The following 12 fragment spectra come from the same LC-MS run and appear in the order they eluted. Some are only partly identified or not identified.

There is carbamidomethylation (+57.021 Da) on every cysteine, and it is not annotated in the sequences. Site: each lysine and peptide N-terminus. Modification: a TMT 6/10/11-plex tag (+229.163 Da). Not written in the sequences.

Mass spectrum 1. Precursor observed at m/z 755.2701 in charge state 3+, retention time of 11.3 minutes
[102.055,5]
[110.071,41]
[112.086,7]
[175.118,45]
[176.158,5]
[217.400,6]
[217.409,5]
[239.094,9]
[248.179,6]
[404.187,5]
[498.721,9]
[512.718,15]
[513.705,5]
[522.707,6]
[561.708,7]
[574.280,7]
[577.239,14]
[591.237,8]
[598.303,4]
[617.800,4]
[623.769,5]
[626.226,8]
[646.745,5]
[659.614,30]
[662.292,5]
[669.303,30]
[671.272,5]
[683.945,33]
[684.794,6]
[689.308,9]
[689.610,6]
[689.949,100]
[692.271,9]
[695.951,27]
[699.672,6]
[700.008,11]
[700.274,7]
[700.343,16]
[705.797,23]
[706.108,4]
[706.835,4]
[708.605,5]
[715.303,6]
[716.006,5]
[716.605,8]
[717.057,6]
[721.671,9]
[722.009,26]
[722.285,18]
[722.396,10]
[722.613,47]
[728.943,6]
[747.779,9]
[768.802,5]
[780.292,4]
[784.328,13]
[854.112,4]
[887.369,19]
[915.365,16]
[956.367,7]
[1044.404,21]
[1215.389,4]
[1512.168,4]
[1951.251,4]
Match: TCT[Phospho]DS[Phospho]EHEMDHQNDR, 50%; T[Phospho]CTDS[Phospho]EHEMDHQNDR, 50%
The doubt is over which residue is modified.
Observed mass: 2262.788 Da
Assignments for the leading candidate:
| m/z | ion |
|---|---|
| 102.055 | Imm-E |
| 110.071 | Imm-H |
| 112.086 | Imm-R-NH3 |
| 175.118 | y1 |
| 404.187 | y3 |
| 513.705 | y8-H2O^2 |
| 522.707 | y8^2 |
| 561.708 | b7-H3PO4^2 |
| 574.280 | b3-H3PO4 |
| 591.237 | y9^2 |
| 626.226 | b8-H3PO4^2 |
| 646.745 | y10-H2O^2 |
| 669.303 | y5 |
| 689.308 | b4-H3PO4 |
| 722.613 | prec-H3PO4^3 |
| 747.779 | y12-H3PO4^2 |
| 784.328 | y6 |
| 915.365 | y7 |
| 1044.404 | y8 |

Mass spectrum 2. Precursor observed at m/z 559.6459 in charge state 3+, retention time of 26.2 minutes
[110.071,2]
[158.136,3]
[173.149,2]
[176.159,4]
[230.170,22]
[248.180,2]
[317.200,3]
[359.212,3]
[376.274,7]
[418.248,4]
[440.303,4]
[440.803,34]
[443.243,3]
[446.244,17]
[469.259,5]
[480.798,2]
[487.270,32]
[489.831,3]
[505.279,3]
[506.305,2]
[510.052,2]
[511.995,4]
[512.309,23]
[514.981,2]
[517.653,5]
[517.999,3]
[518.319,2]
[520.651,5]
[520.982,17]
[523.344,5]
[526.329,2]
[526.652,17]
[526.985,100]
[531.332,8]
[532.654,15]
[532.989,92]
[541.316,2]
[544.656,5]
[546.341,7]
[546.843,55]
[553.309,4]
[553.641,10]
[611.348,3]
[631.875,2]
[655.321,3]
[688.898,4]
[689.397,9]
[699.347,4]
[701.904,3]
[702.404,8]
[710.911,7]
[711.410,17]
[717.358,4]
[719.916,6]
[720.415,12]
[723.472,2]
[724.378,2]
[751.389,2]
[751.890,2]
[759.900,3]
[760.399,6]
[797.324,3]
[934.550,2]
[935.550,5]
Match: STS[Phospho]PDKFK, 99%
Modified residues: phosphorylation on S3; Observed mass: 1675.916 Da; Order not shown by the fragments: P4-D5
Assignments:
| m/z | ion |
|---|---|
| 230.170 | whole tag |
| 317.200 | b1 |
| 376.274 | y1 |
| 418.248 | b2 |
| 440.803 | y3^2 |
| 487.270 | b3-H3PO4 |
| 523.344 | y2 |
| 526.985 | prec-H3PO4^3 |
| 546.843 | y5^2 |
| 553.641 | prec-H2O^3 |
| 631.875 | y7-H3PO4^2 |
| 699.347 | b5-H3PO4 |
| 797.324 | b5 |

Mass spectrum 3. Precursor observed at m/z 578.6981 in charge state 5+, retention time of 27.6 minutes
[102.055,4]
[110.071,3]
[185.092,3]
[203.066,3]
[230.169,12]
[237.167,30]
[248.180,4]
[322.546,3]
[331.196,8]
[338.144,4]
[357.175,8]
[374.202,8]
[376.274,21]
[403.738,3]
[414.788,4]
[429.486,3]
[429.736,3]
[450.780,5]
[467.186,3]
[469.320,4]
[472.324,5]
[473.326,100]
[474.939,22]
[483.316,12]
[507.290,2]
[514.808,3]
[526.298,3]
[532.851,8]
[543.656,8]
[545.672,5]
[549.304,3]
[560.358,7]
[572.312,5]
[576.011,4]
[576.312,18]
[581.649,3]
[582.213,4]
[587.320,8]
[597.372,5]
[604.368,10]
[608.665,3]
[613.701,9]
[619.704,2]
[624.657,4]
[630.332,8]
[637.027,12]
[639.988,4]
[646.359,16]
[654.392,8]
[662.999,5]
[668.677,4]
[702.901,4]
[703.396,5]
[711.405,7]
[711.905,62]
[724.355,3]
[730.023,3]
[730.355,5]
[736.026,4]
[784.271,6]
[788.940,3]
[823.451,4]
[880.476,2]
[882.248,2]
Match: IKQHVENDPGS[Phospho]NEDSDIPK, 85%; IKQHVENDPGSNEDS[Phospho]DIPK, 15%
The doubt is over which residue is modified.
Modified residues: phosphorylation on S11; Observed mass: 2888.454 Da; Order not shown by the fragments: I1-Q3, S11-I17
Assignments for the leading candidate:
| m/z | ion |
|---|---|
| 102.055 | Imm-E |
| 110.071 | Imm-H |
| 203.066 | internal-DS |
| 230.169 | whole tag |
| 237.167 | y2^2 |
| 322.546 | b4^3 |
| 376.274 | y1 |
| 414.788 | b3^2 |
| 473.326 | y2 |
| 474.939 | b8^3 |
| 483.316 | b4^2 |
| 507.290 | b9^3 |
| 526.298 | b10^3 |
| 532.851 | b5^2 |
| 597.372 | b6^2 |
| 654.392 | b7^2 |
| 702.901 | b8-H2O^2 |
| 703.396 | b8-NH3^2 |
| 711.905 | b8^2 |
| 788.940 | b10^2 |
| 823.451 | b11-H3PO4^2 |
| 880.476 | b12-H3PO4^2 |

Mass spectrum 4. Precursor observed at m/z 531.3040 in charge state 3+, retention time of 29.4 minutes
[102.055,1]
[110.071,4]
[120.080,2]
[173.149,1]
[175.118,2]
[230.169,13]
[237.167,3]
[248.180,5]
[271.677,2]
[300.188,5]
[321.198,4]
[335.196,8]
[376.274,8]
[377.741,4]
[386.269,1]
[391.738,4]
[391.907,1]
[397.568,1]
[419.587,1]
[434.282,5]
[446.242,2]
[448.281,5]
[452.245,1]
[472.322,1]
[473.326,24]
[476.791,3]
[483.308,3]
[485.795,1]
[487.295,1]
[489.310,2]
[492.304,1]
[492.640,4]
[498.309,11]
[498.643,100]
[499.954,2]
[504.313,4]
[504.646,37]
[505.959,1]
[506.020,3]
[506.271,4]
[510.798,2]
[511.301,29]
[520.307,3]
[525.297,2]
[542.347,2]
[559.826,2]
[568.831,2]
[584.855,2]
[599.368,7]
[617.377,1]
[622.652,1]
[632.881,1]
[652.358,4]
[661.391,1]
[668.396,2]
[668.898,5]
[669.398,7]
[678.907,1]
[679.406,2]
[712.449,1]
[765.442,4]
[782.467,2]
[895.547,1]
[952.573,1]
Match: RPGELLGS[Phospho]PK, 99%
Modified residues: phosphorylation on S8; Observed mass: 1590.890 Da; Order not shown by the fragments: P2-E4
Assignments:
| m/z | ion |
|---|---|
| 102.055 | Imm-E |
| 230.169 | whole tag |
| 237.167 | y2^2 |
| 271.677 | y3-H3PO4^2 |
| 300.188 | y4-H3PO4^2 |
| 335.196 | b4^2 |
| 376.274 | y1 |
| 386.269 | b1 |
| 391.738 | b5^2 |
| 448.281 | b6^2 |
| 473.326 | y2 |
| 476.791 | b7^2 |
| 498.643 | prec-H3PO4^3 |
| 511.301 | b8-H3PO4^2 |
| 525.297 | prec-H2O^3 |
| 542.347 | y3-H3PO4 |
| 559.826 | b9-H3PO4^2 |
| 599.368 | y4-H3PO4 |
| 652.358 | b4-NH3 |
| 712.449 | y5-H3PO4 |
| 765.442 | b5-NH3 |
| 782.467 | b5 |
| 895.547 | b6 |
| 952.573 | b7 |

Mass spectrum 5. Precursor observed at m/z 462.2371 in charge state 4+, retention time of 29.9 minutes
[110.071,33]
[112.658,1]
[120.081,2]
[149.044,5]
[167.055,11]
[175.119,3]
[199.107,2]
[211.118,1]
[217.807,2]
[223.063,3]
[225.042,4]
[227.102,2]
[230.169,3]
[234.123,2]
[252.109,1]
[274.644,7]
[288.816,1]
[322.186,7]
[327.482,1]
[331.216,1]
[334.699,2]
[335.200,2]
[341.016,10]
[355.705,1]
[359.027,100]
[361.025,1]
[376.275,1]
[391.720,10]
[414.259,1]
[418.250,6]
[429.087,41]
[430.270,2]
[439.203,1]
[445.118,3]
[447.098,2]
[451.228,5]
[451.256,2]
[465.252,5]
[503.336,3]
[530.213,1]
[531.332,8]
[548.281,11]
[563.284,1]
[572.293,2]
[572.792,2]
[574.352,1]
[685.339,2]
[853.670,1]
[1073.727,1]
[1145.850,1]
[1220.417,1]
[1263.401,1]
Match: TSIHNFMTHPEFR, 99%
Modified residues: only the fixed ones; Observed mass: 1844.919 Da; Order not shown by the fragments: M7-T8
Assignments:
| m/z | ion |
|---|---|
| 110.071 | Imm-H |
| 120.081 | Imm-F |
| 175.119 | y1 |
| 230.169 | whole tag |
| 274.644 | y4^2 |
| 322.186 | y2 |
| 331.216 | b1 |
| 334.699 | b4^2 |
| 391.720 | b5^2 |
| 418.250 | b2 |
| 439.203 | y10^3 |
| 451.228 | y3 |
| 465.252 | b6^2 |
| 503.336 | a3 |
| 530.213 | internal-HNFM |
| 531.332 | b3 |
| 548.281 | y4 |
| 572.293 | b8-H2O^2 |
| 572.792 | b8-H2O^2 iso1 |
| 685.339 | y5 |

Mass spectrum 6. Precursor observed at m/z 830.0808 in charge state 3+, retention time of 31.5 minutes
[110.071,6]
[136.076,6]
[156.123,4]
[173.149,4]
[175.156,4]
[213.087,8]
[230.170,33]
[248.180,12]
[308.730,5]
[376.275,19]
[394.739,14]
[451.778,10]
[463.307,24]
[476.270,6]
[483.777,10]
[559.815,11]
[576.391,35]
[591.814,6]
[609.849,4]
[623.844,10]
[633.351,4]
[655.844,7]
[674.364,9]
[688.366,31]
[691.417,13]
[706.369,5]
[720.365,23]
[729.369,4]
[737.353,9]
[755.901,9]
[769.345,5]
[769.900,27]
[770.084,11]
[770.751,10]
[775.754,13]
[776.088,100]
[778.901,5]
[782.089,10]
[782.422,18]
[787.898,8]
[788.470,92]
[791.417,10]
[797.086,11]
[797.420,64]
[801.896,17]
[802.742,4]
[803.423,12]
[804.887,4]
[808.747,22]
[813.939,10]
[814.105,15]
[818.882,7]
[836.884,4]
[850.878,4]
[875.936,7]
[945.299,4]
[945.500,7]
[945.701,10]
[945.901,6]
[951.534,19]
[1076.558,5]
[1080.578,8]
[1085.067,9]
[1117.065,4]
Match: M[Oxidation]KYS[Phospho]SEQEYPDLSK, 90%; M[Oxidation]KYSS[Phospho]EQEYPDLSK, 5%
The doubt is over which residue is modified.
Modified residues: oxidation on M1 and phosphorylation on S4; Observed mass: 2487.221 Da; Order not shown by the fragments: M1-Q7
Assignments for the leading candidate:
| m/z | ion |
|---|---|
| 136.076 | Imm-Y |
| 213.087 | internal-PD |
| 230.170 | whole tag |
| 376.275 | y1 |
| 394.739 | y5^2 |
| 463.307 | y2 |
| 476.270 | y6^2 |
| 483.777 | b4-H3PO4^2 |
| 576.391 | y3 |
| 591.814 | b6-H3PO4^2 |
| 655.844 | b7-H3PO4^2 |
| 691.417 | y4 |
| 720.365 | b8-H3PO4^2 |
| 788.470 | y5 |
| 797.420 | prec-H3PO4^3 |
| 801.896 | b9-H3PO4^2 |
| 808.747 | prec-CH4SO^3 |
| 850.878 | b9^2 |
| 951.534 | y6 |
| 1080.578 | y7 |

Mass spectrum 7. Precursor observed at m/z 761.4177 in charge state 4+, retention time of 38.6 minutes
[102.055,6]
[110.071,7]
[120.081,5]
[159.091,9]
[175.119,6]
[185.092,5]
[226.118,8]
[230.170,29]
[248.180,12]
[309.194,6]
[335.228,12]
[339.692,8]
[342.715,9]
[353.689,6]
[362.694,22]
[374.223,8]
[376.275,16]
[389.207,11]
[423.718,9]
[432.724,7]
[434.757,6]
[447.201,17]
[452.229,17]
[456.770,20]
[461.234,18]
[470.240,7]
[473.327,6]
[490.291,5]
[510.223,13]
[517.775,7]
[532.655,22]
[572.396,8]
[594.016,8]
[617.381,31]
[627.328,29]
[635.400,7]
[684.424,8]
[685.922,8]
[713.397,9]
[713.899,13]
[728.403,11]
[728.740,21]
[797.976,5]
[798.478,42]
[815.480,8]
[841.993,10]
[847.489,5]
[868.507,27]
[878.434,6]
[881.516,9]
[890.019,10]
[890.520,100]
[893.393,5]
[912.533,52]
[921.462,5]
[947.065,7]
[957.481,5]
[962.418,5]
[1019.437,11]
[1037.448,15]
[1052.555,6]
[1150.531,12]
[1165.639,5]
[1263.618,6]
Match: GSPSS[Phospho]PASGLLPSPQTKPPTPGSK, 70%; GSPS[Phospho]SPASGLLPSPQTKPPTPGSK, 25%
The doubt is over which residue is modified.
Observed mass: 3041.642 Da
Assignments for the leading candidate:
| m/z | ion |
|---|---|
| 185.092 | internal-SP |
| 226.118 | internal-PQ |
| 230.170 | whole tag |
| 309.194 | y4^2 |
| 374.223 | b2 |
| 376.275 | y1 |
| 456.770 | y7^2 |
| 532.655 | y11^3 |
| 594.016 | y13^3 |
| 617.381 | y4 |
| 627.328 | b5-H3PO4 |
| 635.400 | y8^2 |
| 684.424 | internal-PQTK |
| 685.922 | y9^2 |
| 798.478 | y11^2 |
| 815.480 | y6 |
| 841.993 | y12^2 |
| 868.507 | internal-PSPQTK |
| 881.516 | y13-H2O^2 |
| 890.520 | y13^2 |
| 893.393 | b7 |
| 912.533 | y7 |
| 947.065 | y14^2 |
| 962.418 | b8-H2O |
| 1019.437 | b9-H2O |
| 1037.448 | b9 |
| 1052.555 | b10-H3PO4 |
| 1150.531 | b10 |
| 1165.639 | b11-H3PO4 |
| 1263.618 | b11 |

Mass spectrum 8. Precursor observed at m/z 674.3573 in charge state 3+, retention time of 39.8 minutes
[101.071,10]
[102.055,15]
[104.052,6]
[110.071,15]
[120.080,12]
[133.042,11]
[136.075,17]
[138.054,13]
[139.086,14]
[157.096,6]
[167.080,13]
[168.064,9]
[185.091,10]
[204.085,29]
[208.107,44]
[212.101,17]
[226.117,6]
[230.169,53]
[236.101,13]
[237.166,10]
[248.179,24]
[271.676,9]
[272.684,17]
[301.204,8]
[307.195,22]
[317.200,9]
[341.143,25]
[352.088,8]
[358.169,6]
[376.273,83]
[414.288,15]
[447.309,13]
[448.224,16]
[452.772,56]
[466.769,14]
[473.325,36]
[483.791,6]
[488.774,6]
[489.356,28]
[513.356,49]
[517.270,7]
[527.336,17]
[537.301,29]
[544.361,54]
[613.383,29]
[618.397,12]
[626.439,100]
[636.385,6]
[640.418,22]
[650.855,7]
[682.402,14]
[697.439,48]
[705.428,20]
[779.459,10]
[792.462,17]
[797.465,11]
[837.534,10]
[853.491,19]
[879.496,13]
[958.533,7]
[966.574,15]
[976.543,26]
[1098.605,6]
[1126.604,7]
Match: ALVLPNECPSS[Phospho]PAK, 98%
Modified residues: phosphorylation on S11; Observed mass: 2020.050 Da; Order not shown by the fragments: P5-N6, P9-S11
Assignments:
| m/z | ion |
|---|---|
| 102.055 | Imm-E |
| 133.042 | Imm-C(cam) |
| 230.169 | whole tag |
| 272.684 | y3^2 |
| 301.204 | b1 |
| 307.195 | y4-H3PO4^2 |
| 341.143 | internal-PNE |
| 352.088 | internal-PSS[Phospho] |
| 376.273 | y1 |
| 414.288 | b2 |
| 447.309 | y2 |
| 448.224 | y6^2 |
| 513.356 | b3 |
| 527.336 | y3-NH3 |
| 544.361 | y3 |
| 613.383 | y4-H3PO4 |
| 626.439 | b4 |
| 797.465 | y6-H3PO4 |
| 837.534 | b6 |
| 966.574 | b7 |
| 1098.605 | a8 |
| 1126.604 | b8 |

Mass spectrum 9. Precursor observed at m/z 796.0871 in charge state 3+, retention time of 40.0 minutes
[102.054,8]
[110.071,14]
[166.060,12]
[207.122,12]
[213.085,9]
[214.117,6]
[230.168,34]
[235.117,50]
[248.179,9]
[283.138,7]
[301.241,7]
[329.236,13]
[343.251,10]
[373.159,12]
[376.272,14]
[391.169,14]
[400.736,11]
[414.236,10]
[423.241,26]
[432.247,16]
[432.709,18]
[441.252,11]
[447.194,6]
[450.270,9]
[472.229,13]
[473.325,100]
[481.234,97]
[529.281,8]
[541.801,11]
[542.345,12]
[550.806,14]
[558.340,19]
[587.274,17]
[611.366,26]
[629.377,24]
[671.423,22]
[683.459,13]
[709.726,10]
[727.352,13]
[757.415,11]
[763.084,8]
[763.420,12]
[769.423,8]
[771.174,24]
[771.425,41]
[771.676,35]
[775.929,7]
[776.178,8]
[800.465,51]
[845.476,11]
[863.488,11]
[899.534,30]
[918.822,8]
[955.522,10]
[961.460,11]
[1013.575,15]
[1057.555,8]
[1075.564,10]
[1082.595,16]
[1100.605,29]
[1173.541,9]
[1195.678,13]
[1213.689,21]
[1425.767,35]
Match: LTNIEVNSLPDPHSS[Phospho]PK, 95%
Modified residues: phosphorylation on S15; Observed mass: 2385.239 Da; Order not shown by the fragments: T2-N3, P10-D11, S14-S15
Assignments:
| m/z | ion |
|---|---|
| 102.054 | Imm-E |
| 110.071 | Imm-H |
| 207.122 | internal-PH-CO |
| 213.085 | internal-PD |
| 214.117 | internal-VN |
| 230.168 | whole tag |
| 235.117 | internal-PH |
| 343.251 | b1 |
| 376.272 | y1 |
| 432.247 | y6-H3PO4^2 |
| 432.709 | y5^2 |
| 447.194 | internal-PDPH |
| 472.229 | y6-H2O^2 |
| 473.325 | y2 |
| 481.234 | y6^2 |
| 542.345 | y3-H3PO4 |
| 558.340 | b3 |
| 587.274 | y8^2 |
| 629.377 | y4-H3PO4 |
| 671.423 | b4 |
| 727.352 | y4 |
| 763.420 | prec-H3PO4^3 |
| 800.465 | b5 |
| 863.488 | y6-H3PO4 |
| 899.534 | b6 |
| 961.460 | y6 |
| 1013.575 | b7 |
| 1075.564 | y8-H3PO4 |
| 1082.595 | b8-H2O |
| 1100.605 | b8 |
| 1173.541 | y8 |
| 1195.678 | b9-H2O |
| 1213.689 | b9 |
| 1425.767 | b11 |

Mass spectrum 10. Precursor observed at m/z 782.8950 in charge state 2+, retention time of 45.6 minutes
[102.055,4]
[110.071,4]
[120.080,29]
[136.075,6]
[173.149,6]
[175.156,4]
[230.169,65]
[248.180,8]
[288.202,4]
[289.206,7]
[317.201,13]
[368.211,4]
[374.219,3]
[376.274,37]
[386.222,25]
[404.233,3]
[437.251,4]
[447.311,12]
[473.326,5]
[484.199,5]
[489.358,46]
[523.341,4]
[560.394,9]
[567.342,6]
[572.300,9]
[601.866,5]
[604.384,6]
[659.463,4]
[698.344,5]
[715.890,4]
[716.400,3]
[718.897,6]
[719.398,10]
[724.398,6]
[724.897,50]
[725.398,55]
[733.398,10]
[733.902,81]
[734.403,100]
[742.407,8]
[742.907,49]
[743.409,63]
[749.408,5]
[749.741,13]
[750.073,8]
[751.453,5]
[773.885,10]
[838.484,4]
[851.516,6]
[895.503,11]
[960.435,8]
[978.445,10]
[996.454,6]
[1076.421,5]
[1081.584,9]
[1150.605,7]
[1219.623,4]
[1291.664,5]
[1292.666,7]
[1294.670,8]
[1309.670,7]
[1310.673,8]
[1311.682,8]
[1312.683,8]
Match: SS[Phospho]WGSFDLK, 99%
Modified residues: phosphorylation on S2; Observed mass: 1563.775 Da; Order not shown by the fragments: none
Assignments:
| m/z | ion |
|---|---|
| 120.080 | Imm-F |
| 230.169 | whole tag |
| 289.206 | a1 |
| 317.201 | b1 |
| 376.274 | y1 |
| 386.222 | b2-H3PO4 |
| 484.199 | b2 |
| 489.358 | y2 |
| 572.300 | b3-H3PO4 |
| 604.384 | y3 |
| 733.902 | prec-H3PO4^2 |
| 734.403 | prec-H3PO4^2 iso1 |
| 751.453 | y4 |
| 773.885 | prec-H2O^2 |
| 838.484 | y5 |
| 895.503 | y6 |
| 978.445 | b7-H3PO4 |
| 1076.421 | b7 |
| 1081.584 | y7 |
| 1150.605 | y8-H3PO4 |

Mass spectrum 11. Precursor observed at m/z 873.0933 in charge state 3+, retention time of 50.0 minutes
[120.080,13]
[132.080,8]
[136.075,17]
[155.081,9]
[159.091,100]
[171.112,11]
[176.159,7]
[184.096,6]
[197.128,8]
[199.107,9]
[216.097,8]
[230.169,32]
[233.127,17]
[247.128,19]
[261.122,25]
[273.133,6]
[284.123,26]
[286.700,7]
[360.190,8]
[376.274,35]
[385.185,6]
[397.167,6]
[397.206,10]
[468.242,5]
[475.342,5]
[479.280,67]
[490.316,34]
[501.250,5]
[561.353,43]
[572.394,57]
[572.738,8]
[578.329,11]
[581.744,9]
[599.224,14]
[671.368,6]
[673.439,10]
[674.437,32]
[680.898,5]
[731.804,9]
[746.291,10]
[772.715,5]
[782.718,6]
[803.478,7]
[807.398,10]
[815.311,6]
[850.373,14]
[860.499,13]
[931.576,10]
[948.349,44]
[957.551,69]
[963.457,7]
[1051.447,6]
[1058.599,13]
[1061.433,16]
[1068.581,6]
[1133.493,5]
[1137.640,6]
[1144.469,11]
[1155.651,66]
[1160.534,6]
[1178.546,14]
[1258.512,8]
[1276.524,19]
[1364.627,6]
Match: S[Phospho]SDFSDITNWPTPGELANK, 70%; SS[Phospho]DFSDITNWPTPGELANK, 25%
The doubt is over which residue is modified.
Observed mass: 2616.258 Da
Assignments for the leading candidate:
| m/z | ion |
|---|---|
| 120.080 | Imm-F |
| 155.081 | internal-PG |
| 159.091 | Imm-W |
| 171.112 | internal-PT-CO |
| 199.107 | internal-PT |
| 216.097 | internal-TN |
| 230.169 | whole tag |
| 284.123 | internal-PGE |
| 376.274 | y1 |
| 385.185 | internal-WPT |
| 397.167 | b1 |
| 397.206 | internal-PGEL |
| 468.242 | internal-PGELA |
| 479.280 | y7^2 |
| 490.316 | y2 |
| 501.250 | b3-H3PO4 |
| 561.353 | y3 |
| 578.329 | y9^2 |
| 599.224 | b3 |
| 671.368 | y10^2 |
| 674.437 | y4 |
| 746.291 | b4 |
| 803.478 | y5 |
| 815.311 | b5-H2O |
| 850.373 | b6-H3PO4 |
| 860.499 | y6 |
| 948.349 | b6 |
| 957.551 | y7 |
| 963.457 | b7-H3PO4 |
| 1058.599 | y8 |
| 1061.433 | b7 |
| 1137.640 | y9-H2O |
| 1144.469 | b8-H2O |
| 1155.651 | y9 |
| 1178.546 | b9-H3PO4 |
| 1258.512 | b9-H2O |
| 1276.524 | b9 |
| 1364.627 | b10-H3PO4 |

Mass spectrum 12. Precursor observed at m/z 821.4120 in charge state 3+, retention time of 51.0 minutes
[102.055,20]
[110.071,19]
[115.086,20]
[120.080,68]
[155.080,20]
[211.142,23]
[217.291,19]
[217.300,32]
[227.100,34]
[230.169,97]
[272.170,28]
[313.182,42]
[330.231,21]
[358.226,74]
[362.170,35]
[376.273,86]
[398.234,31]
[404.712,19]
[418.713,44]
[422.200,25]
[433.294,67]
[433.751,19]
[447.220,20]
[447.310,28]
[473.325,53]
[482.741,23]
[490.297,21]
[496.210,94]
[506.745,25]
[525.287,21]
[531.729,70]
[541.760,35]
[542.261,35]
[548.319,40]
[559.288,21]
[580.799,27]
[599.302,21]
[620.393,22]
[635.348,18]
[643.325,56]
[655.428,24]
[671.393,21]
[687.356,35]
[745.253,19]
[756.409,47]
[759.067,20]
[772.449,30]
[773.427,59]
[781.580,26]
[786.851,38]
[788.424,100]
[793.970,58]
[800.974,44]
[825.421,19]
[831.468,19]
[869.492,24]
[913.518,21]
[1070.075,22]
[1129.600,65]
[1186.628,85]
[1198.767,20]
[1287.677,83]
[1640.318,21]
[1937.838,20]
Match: RTS[Phospho]S[Phospho]LGAITGPYLIGQWPR, 70%; RT[Phospho]SS[Phospho]LGAITGPYLIGQWPR, 20%; RT[Phospho]S[Phospho]SLGAITGPYLIGQWPR, 5%
The doubt is over which residue is modified.
Observed mass: 2461.214 Da
Assignments for the leading candidate:
| m/z | ion |
|---|---|
| 230.169 | whole tag |
| 272.170 | y2 |
| 362.170 | b4-H3PO4^2 |
| 418.713 | b5-H3PO4^2 |
| 447.220 | b6-H3PO4^2 |
| 482.741 | b7-H3PO4^2 |
| 496.210 | b6^2 |
| 531.729 | b7^2 |
| 643.325 | y5 |
| 756.409 | y6 |
| 869.492 | y7 |
| 1129.600 | y9 |
| 1186.628 | y10 |
| 1287.677 | y11 |

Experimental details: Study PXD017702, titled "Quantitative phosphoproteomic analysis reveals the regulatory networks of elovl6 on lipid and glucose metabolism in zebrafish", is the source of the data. The origin of the sample is Danio rerio. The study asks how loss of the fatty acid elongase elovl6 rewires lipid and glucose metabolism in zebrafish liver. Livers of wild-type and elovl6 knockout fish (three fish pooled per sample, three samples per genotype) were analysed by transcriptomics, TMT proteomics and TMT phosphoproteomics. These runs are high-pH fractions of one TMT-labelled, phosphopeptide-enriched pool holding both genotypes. Experimental condition: material: liver; extract: IMAC phosphopeptide enrichment; tmt mix: wild type and elovl6 knockout livers. The enzyme used for digestion was trypsin. The mass spectrometer used was Q Exactive Plus, with HCD as the fragmentation method.